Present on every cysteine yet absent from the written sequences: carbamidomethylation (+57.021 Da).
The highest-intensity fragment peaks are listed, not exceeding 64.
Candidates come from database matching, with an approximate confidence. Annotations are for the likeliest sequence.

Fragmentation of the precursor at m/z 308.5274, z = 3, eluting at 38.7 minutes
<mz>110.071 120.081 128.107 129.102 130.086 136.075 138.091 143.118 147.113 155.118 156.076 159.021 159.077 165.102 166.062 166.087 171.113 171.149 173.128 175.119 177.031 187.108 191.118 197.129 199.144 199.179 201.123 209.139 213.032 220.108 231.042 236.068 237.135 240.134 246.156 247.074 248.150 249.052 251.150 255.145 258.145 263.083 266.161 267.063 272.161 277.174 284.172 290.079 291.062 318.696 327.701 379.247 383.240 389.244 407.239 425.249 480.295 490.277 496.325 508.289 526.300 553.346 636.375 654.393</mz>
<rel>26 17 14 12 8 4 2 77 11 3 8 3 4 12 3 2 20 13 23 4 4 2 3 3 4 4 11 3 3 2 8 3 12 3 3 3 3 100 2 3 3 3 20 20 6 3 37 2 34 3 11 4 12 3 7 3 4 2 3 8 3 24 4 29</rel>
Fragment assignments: {"110.07": "immonium H", "129.10": "y1-H2O", "130.09": "y1-NH3", "143.12": "a2", "147.11": "y1", "171.11": "b2", "240.13": "VTG-H2O internal", "258.15": "VTG internal", "266.16": "y2-H2O", "272.16": "TGL internal", "277.17": "y5++", "284.17": "y2", "318.70": "y6-H2O++", "327.70": "y6++", "383.24": "y3", "407.24": "GLVH internal", "496.33": "y4", "553.35": "y5", "654.39": "y6"}
Matches:
- AVVTGLVHK	0.99
Mods: none
Formula: C42H74N12O11
Calculated monoisotopic mass: 922.5600 Da
Precursor mass error: +0.4 ppm
Intensity explained: 46%
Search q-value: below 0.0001
Organism: Homo sapiens
Residues whose order the peaks leave open: A1-V2

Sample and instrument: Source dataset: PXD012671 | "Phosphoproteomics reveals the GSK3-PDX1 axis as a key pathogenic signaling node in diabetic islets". Species listed for the study: Homo sapiens and Mus musculus. Protein digestion was performed with trypsin. Which instrument and fragmentation? Q Exactive and HCD.